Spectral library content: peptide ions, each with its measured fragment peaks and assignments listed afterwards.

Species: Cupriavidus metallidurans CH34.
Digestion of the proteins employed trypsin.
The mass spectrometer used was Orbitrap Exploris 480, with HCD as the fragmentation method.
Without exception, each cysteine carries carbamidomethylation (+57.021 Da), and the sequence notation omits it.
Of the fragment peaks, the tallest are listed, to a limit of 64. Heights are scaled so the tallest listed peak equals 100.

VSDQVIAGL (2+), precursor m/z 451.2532
101.071|24 <immonium Q>
102.055|6
107.050|8
110.071|26
115.087|4
120.081|52
120.091|5
129.066|23
129.102|13
130.066|4
130.086|7
132.102|100 <y(1)>
132.115|5
136.076|17
143.118|73
147.045|5
147.113|11
157.134|5
158.093|6
159.092|7
171.113|11 <y(2)-H2O>
173.091|4
175.119|36
183.114|5
185.128|10
185.164|7
187.108|15 <b(2)>
187.144|11
189.123|90 <y(2)>
191.118|13
200.139|7
203.067|6
215.139|8
228.134|8
242.150|6 <y(3)-H2O>
244.092|18
249.159|5
260.160|12 <y(3)>
302.135|6 <b(3)>
313.113|5 <internal SDQ-H2O>
319.161|13
321.157|6
322.186|4
324.193|5
331.124|32 <internal SDQ>
343.162|10 <internal DQV>
373.245|4 <y(4)>
385.171|5
402.198|10 <a(4)>
412.180|7 <b(4)-H2O>
413.174|4
422.678|8
430.193|57 <b(4)>
476.218|4
484.242|7
501.259|10
511.250|7 <b(5)-H2O>
512.239|8 <b(5)-NH3>
529.262|27 <b(5)>
543.276|6
642.334|5
665.306|5
683.317|11
799.409|4
Probability correct: 0.99

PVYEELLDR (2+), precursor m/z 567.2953
120.081|48
129.066|16
129.102|77
130.086|12
135.647|8
136.062|17
136.075|100 <immonium Y>
143.118|26
147.113|22
150.675|8
157.133|15
159.112|18
169.061|24
169.133|87 <a(2)>
171.113|16
175.119|43 <y(1)>
183.114|9
185.128|23
185.165|17
186.088|35
187.071|10
197.108|7
197.129|36 <b(2)>
201.088|11
213.161|10
227.177|9
233.165|14
234.145|30
235.118|10
249.161|17
263.140|11
270.182|12
271.274|8
277.153|8
289.134|22
314.169|11
347.231|14
396.714|7
426.233|8
432.257|15
453.917|9
516.317|10 <y(4)>
623.377|13
634.304|9
646.363|14
651.837|9
676.345|9
707.385|20
761.377|23
774.394|19 <y(6)>
914.863|10
931.480|34
937.467|74 <y(7)>
1036.521|19 <y(8)>
1045.563|16
Probability correct: 0.99

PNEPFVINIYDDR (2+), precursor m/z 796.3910
167.081|13
169.098|9
171.113|17
173.129|29
175.119|44 <y(1)>
183.149|11
184.108|15 <a(2)>
185.092|16
197.128|15
200.101|10
201.124|26
211.143|11
212.103|69 <b(2)>
213.086|42
215.138|14
216.098|13
217.135|11
224.138|9
242.147|18
244.093|11
244.131|9
245.130|14
272.171|9
290.144|22 <y(2)>
313.191|9
326.169|44
329.189|9
341.144|49 <b(3)>
344.191|11
383.193|26
407.185|10
411.263|10
425.203|9
454.267|21
482.261|25
496.277|12
554.247|9
567.348|22
568.231|15 <y(4)>
595.344|17
627.363|53
683.378|11
742.382|20
760.399|10
829.415|19
868.419|13
886.438|96
886.642|13
908.439|46 <y(7)>
909.460|11
999.523|90
1007.507|18 <y(8)>
1009.532|16
1012.532|10
1055.524|14
1098.580|24
1107.559|9
1154.584|28 <y(9)>
1155.615|60
1180.560|11
1251.633|100 <y(10)>
1268.699|18
1381.690|12
1383.720|32
Probability correct: 0.99

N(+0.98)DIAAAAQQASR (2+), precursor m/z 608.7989
129.102|34
130.086|19
136.062|22
136.075|43
147.113|22
169.097|19
175.119|48 <y(1)>
187.143|18
203.103|33
230.114|18
231.061|50 <b(2)>
262.151|16 <y(2)>
324.116|29
332.151|16
415.184|19 <b(4)>
498.197|17
501.231|17
556.743|21
557.248|37 <b(6)>
562.747|19
571.752|59
578.755|34
584.758|17
589.310|23 <y(5)>
593.759|27
657.305|18
660.341|40 <y(6)>
675.320|33
690.356|21
731.379|58 <y(7)>
754.355|22
791.408|31
801.394|16
802.409|89 <y(8)>
873.457|100 <y(9)>
951.432|30
976.493|16
1027.130|17
Probability correct: 0.98